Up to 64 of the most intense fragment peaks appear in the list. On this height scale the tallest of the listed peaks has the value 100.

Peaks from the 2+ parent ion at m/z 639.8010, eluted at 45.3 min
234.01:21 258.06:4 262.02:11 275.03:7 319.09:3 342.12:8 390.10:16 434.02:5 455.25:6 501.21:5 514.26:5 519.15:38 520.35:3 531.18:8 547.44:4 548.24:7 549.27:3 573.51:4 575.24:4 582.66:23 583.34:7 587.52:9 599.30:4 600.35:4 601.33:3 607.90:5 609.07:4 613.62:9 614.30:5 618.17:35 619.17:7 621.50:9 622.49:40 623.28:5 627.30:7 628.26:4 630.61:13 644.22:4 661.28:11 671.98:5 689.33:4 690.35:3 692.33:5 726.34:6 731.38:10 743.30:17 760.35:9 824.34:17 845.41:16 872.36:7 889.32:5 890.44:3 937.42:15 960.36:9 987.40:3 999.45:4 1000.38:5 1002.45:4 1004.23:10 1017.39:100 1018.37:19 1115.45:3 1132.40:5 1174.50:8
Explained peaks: {"y(2)+": 275.03, "y(3)+": 390.10, "y(4)+": 519.15, "y(5)+": 618.17, "y(6)+": 731.38, "y(7)+": 845.41, "y(8)+": 960.36, "y(9)+": 1017.39, "y(10)++": 582.66, "b(2)+": 262.02, "b(3)+": 319.09, "b(4)+": 434.02, "b(5)+": 548.24, "b(6)+": 661.28, "b(7)+": 760.35, "b(8)+": 889.32, "b(9)+": 1004.23, "b(10)+": 1132.40, "y(2)-NH3+": 258.06, "y(4)-H2O+": 501.21, "y(9)-H2O+": 999.45, "y(9)-NH3+": 1000.38, "b(5)-NH3+": 531.18, "b(6)-NH3+": 644.22, "b(7)-NH3+": 743.30, "b(8)-NH3+": 872.36, "b(9)-NH3+": 987.40, "b(10)-NH3+": 1115.45, "a(2)+": 234.01, "parent-H2O++": 630.61, "y(4)+ isotope": 520.35, "b(5)+ isotope": 549.27, "y(5)+ isotope": 619.17, "b(8)+ isotope": 890.44, "y(9)+ isotope": 1018.37}
What it could be:
- NFGDNLVEDQK | 0.99
Formula: C54H83N15O21; Monoisotopic mass: 1277.5888 Da; Share of listed intensity explained: 68%; Bond coverage: 10 of 10; Residues the ladder does not order: none

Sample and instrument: The protease used was trypsin. Acquisition: CID on LTQ Orbitrap Velos. Fragment m/z values are accurate only to about 0.5.